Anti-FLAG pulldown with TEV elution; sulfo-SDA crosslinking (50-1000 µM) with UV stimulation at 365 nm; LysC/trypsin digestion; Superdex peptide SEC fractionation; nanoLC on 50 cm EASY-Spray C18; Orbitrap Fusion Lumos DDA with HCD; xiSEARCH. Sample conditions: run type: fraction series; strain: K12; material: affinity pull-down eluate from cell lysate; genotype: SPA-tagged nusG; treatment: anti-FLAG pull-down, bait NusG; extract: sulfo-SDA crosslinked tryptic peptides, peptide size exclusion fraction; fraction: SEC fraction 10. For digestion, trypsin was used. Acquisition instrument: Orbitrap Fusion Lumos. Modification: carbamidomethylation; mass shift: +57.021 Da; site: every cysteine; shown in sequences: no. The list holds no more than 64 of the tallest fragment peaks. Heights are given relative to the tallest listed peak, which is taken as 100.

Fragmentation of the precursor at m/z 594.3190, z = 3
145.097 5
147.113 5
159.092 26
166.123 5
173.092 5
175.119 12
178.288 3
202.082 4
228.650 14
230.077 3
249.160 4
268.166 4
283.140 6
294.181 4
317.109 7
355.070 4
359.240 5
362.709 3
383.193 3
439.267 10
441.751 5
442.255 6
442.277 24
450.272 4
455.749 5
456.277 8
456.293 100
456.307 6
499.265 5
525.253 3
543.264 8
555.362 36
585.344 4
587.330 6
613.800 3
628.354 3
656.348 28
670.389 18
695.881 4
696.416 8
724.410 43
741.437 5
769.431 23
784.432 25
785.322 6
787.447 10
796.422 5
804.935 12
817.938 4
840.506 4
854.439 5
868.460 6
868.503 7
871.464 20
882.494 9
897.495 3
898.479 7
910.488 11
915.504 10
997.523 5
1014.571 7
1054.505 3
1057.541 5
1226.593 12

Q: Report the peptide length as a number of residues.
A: 16 residues in total.

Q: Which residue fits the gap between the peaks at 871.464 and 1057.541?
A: Subtraction gives 186.077, which matches the residue mass of tryptophan (W) (186.079).

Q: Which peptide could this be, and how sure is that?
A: {"ATLRPGQWSNDVPALR": 0.99}

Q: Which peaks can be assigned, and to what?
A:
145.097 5 a2
147.113 5 ?
159.092 26 imm(W)
166.123 5 ?
173.092 5 b2
175.119 12 y1
178.288 3 ?
202.082 4 internal SN
228.650 14 y4(2+)
230.077 3 internal ND
249.160 4 ?
268.166 4 b3-H2O
283.140 6 internal PGQ
294.181 4 ?
317.109 7 internal SND
355.070 4 ?
359.240 5 y3
362.709 3 b7(2+)
383.193 3 internal DVPA
439.267 10 y4-NH3
441.751 5 ?
442.255 6 ?
442.277 24 b4
450.272 4 ?
455.749 5 b8(2+)
456.277 8 ?
456.293 100 y4
456.307 6 ?
499.265 5 b9(2+)
525.253 3 ?
543.264 8 ?
555.362 36 y5
585.344 4 ?
587.330 6 ?
613.800 3 b11(2+)
628.354 3 ?
656.348 28 ?
670.389 18 y6
695.881 4 ?
696.416 8 a7
724.410 43 b7
741.437 5 ?
769.431 23 ?
784.432 25 y7
785.322 6 ?
787.447 10 ?
796.422 5 y14-NH3(2+)
804.935 12 y14(2+)
817.938 4 ?
840.506 4 ?
854.439 5 y8-NH3
868.460 6 ?
868.503 7 ?
871.464 20 y8
882.494 9 a8
897.495 3 ?
898.479 7 ?
910.488 11 b8
915.504 10 ?
997.523 5 b9
1014.571 7 ?
1054.505 3 ?
1057.541 5 y9
1226.593 12 b11

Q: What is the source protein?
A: Probable L,D-transpeptidase YcbB (ycbB, P22525), residues 241 to 256.

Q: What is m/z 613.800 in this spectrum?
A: The ion observed at m/z 613.800 is b11(2+). It represents the first 11 residues (ATLRPGQWSND), charge 2+.

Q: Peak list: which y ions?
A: y1, y3, y4, y5, y6, y7, y8, y9 and y14.

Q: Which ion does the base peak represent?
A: The signal at m/z 456.293 corresponds to y4, namely the last 4 residues (PALR), charge 1+.